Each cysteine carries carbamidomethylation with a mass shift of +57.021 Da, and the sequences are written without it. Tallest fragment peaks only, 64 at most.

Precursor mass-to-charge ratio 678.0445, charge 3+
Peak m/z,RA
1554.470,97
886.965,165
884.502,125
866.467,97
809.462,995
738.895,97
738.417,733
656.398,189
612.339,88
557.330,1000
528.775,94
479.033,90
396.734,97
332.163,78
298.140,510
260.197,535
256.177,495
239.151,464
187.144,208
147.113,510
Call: VRPQEKAPNGAEVVPAEIK
Reliability: fairly high
Formula: C89H150N26O28
Theoretical neutral mass: 2031.1113 Da
Mass error: +0.2 ppm
Matched intensity: 76%
Bond coverage: 7 of 18
Source protein: Aspartate--tRNA(Asp/Asn) ligase (aspS2, A0A060HJF1)
Residues whose order the peaks leave open: V1-R2, P3-A7, P8-A11, E12-V13, P15-E17
Marked peaks:
y1	147.113
y2	260.197
y5	557.330
y6	656.398
y8	884.502
y12^2+	612.339
b2	256.177
b7	809.462
b17^2+	886.965
b2-NH3	239.151
internal PAE	298.140

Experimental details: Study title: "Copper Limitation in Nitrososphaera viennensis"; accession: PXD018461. The sample was taken from Nitrososphaera viennensis EN76. Peptides were generated by digestion with trypsin. For these measurements the instrument was Q Exactive Plus. Peaks come from MaxQuant's processed lists, in which most multiply charged fragments are given as 1+.